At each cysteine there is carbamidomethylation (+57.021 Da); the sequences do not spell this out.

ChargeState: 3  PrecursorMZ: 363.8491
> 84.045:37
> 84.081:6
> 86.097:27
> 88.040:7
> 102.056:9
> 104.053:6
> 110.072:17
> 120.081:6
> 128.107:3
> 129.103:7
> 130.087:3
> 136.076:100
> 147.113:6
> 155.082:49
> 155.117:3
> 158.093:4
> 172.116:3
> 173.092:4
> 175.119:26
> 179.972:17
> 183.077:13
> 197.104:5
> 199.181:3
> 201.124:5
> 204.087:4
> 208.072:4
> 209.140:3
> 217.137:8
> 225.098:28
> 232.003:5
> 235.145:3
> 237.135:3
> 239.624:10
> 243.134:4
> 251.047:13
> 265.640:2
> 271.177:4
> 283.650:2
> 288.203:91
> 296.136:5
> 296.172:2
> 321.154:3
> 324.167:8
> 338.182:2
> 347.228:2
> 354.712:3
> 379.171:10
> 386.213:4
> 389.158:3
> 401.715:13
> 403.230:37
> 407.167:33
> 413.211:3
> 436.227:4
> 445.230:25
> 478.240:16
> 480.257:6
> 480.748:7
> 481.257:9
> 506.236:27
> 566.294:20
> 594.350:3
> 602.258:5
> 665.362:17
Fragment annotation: 175.119 y1 +R, 288.203 y2 +L, 403.230 y3 +D, 566.294 y4 +Y, 283.650 y4++, 665.362 y5 +V, 401.715 y6++ +H, 445.230 y7++ +S, 480.748 y8++ +A, 158.093 y1-NH3, 271.177 y2-NH3, 436.227 y7-H2O++, 183.077 b2-H2O, 407.167 b4-H2O, 204.087 b4-H2O++, 506.236 b5-H2O, 102.056 a1, 173.092 a2, 197.104 internal SH-CO, 209.140 internal HV-CO, 225.098 internal SH, 237.135 internal HV, 296.136 internal ASH, 324.167 internal SHV, 84.045 immonium E-H2O, 86.097 immonium L/I, 88.040 immonium D, 110.072 immonium H, 136.076 immonium Y
Possible peptides:
1) EASHVYDLR (0.99)
Modifications: none
Theoretical neutral mass: 1088.5251 Da
Error: +0.4 ppm
Share of listed intensity explained: 70%
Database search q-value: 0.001
From protein: Uncharacterized protein (WBGene00276011, A0A2A6B9W6)
Protein positions: 200-208
Observed mass: 1088.525 Da

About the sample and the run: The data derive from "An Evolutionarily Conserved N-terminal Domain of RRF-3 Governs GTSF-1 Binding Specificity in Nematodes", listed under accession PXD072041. Organisms in this study: Caenorhabditis briggsae and Pristionchus pacificus. Conditions of this sample: material: whole animals (gravid adults); genotype: wild type; treatment: IgG control (rabbit IgG); time: adult; extract: immunoprecipitation. Protein cleavage by trypsin. Fragmentation by HCD; spectra measured on Q Exactive Plus.